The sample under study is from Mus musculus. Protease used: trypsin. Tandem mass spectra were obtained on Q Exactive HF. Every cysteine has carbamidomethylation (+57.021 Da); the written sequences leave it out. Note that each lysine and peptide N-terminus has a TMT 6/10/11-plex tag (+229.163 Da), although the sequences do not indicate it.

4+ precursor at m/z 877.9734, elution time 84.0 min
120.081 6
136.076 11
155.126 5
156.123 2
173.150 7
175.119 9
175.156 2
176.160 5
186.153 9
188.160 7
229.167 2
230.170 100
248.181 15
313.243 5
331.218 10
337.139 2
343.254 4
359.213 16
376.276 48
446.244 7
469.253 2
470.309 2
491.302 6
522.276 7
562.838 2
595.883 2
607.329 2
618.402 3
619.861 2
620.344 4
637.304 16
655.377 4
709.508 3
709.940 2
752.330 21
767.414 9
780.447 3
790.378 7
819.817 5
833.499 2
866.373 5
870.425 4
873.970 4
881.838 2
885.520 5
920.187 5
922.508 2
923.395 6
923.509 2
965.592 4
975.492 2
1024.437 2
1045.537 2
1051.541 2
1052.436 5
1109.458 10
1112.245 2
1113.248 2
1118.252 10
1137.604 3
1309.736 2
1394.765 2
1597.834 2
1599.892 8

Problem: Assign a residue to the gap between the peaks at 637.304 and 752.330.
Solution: The difference is 115.026, which corresponds to aspartate (D), residue mass 115.027.

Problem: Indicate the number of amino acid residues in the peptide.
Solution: 24 residues.

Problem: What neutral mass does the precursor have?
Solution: It comes to 3507.864 Da, via (m/z − 1.00728) × 4.

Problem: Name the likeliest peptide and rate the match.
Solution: EYDDNGEGITIFRPLHLANKFEDK [near certain]

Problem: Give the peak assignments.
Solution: y1 = 376.276; y2 = 491.302; y3 = 620.344; y4 = 767.414; y5++ = 562.838; y6++ = 619.861; y7++ = 655.377; y9++ = 780.447; y11++ = 885.520; y17+++ = 819.817; y19+++ = 881.838; b1 = 359.213; b2 = 522.276; b3 = 637.304; b4 = 752.330; b5 = 866.373; b6 = 923.395; b7 = 1052.436; b8 = 1109.458; b13++ = 870.425; b15++ = 975.492; a1 = 331.218; a7 = 1024.437; imm F = 120.081; imm Y = 136.076; tag ion = 230.170

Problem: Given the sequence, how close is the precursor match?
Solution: m/z calculated: 877.9724. Resulting error: +1.1 ppm.

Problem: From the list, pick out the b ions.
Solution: b1, b2, b3, b4, b5, b6, b7, b8, b13 and b15.

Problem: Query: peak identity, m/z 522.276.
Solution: m/z 522.276 represents b2, namely the first 2 residues (EY), charge 1+.

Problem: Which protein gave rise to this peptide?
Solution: Protein disulfide-isomerase A3 (Pdia3, P27773), residues 195 to 218.